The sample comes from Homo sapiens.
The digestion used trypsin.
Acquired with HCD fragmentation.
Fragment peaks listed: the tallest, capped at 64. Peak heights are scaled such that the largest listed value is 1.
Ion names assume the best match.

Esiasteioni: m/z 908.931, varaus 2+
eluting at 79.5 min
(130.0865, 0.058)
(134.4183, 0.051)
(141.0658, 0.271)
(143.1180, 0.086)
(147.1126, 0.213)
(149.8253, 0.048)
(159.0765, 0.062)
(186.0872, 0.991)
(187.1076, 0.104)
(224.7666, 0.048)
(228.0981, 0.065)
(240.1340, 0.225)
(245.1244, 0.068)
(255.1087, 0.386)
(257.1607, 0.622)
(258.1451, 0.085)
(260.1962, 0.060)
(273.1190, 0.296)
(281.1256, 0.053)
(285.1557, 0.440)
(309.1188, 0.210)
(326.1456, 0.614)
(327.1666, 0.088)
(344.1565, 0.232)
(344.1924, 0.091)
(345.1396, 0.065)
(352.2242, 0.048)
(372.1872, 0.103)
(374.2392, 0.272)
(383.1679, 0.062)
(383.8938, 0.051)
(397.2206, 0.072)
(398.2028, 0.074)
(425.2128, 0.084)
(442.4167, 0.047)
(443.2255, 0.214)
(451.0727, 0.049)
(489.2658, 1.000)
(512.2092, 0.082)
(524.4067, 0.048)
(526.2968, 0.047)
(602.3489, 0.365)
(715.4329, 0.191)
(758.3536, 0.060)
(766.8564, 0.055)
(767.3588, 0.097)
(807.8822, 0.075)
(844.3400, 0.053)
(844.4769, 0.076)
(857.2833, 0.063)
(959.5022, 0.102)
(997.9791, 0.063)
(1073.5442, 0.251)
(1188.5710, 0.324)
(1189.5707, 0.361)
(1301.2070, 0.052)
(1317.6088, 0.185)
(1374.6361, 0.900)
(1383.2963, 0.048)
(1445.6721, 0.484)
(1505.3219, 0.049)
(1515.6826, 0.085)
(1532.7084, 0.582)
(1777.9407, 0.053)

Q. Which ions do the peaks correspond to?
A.
147.11 y1+ +K
260.20 y2+ +L
374.24 y3+ +N
489.27 y4+ +D
602.35 y5+ +I
715.43 y6+ +L
844.48 y7+ +E
959.50 y8+ +D
1073.54 y9+ +N
1188.57 y10+ +D
1317.61 y11+ +E
1374.64 y12+ +G
1445.67 y13+ +A
1532.71 y14+ +S
766.86 y14++
186.09 b3+ +GGA
285.16 b4+ +V
372.19 b5+ +S
443.23 b6+ +A
130.09 y1-NH3+
1515.68 y14-NH3+
807.88 y15-NH3++
425.21 b6-H2O+
257.16 a4+
344.19 a5+
141.07 int. SA-H2O
159.08 int. SA
187.11 int. VS
240.13 int. AVS-H2O
258.15 int. AVS
345.14 int. SAGE
767.36 y14++ isotope
1189.57 y10+ isotope

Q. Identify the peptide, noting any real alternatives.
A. {"GGAVSAGEDNDELIDNLK": "secure, 99%"}

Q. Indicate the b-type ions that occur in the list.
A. b3, b4, b5 and b6.

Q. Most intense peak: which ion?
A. The annotation at m/z 489.2658 is y4+, which stands for the last 4 residues (DNLK), charge 1+.

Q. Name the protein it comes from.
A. Protein-L-isoaspartate O-methyltransferase domain-containing protein 2 (PCMTD2, Q9NV79), residues 2 to 19.